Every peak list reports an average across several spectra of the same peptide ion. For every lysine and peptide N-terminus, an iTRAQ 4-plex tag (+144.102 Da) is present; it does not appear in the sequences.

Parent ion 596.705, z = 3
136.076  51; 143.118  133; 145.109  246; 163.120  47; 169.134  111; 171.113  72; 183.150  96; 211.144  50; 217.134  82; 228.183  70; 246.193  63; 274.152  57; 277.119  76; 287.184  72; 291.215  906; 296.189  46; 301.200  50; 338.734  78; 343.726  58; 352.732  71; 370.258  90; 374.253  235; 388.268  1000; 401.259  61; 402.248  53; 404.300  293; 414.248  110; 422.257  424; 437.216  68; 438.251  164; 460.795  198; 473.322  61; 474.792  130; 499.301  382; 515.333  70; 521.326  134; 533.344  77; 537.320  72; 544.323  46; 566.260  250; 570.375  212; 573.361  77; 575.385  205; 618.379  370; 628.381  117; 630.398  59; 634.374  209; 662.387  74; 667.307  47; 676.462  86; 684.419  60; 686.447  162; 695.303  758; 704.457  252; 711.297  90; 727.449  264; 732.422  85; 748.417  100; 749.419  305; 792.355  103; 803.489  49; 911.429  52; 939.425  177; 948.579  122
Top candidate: KSSLPFLPIEPK (99%)
Mods: only the fixed ones
Chemical formula: C77[13C]9H142N17[15N]3O20
Calculated monoisotopic mass: 1787.0922 Da
Explained intensity: 41%
Cleavages seen: 8 of 11
Residues whose order the peaks leave open: K1-S3, I9-E10
Marked peaks:
136.076  51 = ?; 143.118  133 = ?; 145.109  246 = tag ion; 163.120  47 = ?; 169.134  111 = ?; 171.113  72 = ?; 183.150  96 = ?; 211.144  50 = ?; 217.134  82 = ?; 228.183  70 = ?; 246.193  63 = ?; 274.152  57 = ?; 277.119  76 = ?; 287.184  72 = b3-18^2+; 291.215  906 = y1; 296.189  46 = b3^2+; 301.200  50 = ?; 338.734  78 = ?; 343.726  58 = b4-18^2+; 352.732  71 = b4^2+; 370.258  90 = y2-18; 374.253  235 = ?; 388.268  1000 = y2; 401.259  61 = b5^2+; 402.248  53 = ?; 404.300  293 = ?; 414.248  110 = ?; 422.257  424 = ?; 437.216  68 = ?; 438.251  164 = ?; 460.795  198 = ?; 473.322  61 = ?; 474.792  130 = b6^2+; 499.301  382 = y3-18; 515.333  70 = ?; 521.326  134 = ?; 533.344  77 = ?; 537.320  72 = ?; 544.323  46 = ?; 566.260  250 = ?; 570.375  212 = ?; 573.361  77 = b3-18; 575.385  205 = ?; 618.379  370 = ?; 628.381  117 = ?; 630.398  59 = y4; 634.374  209 = y10-17^2+; 662.387  74 = ?; 667.307  47 = ?; 676.462  86 = a4; 684.419  60 = ?; 686.447  162 = b4-18; 695.303  758 = ?; 704.457  252 = b4; 711.297  90 = ?; 727.449  264 = y5; 732.422  85 = ?; 748.417  100 = ?; 749.419  305 = ?; 792.355  103 = ?; 803.489  49 = ?; 911.429  52 = ?; 939.425  177 = ?; 948.579  122 = b6

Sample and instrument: Organism(s): Plasmodium falciparum. MS/MS fragmentation: HCD.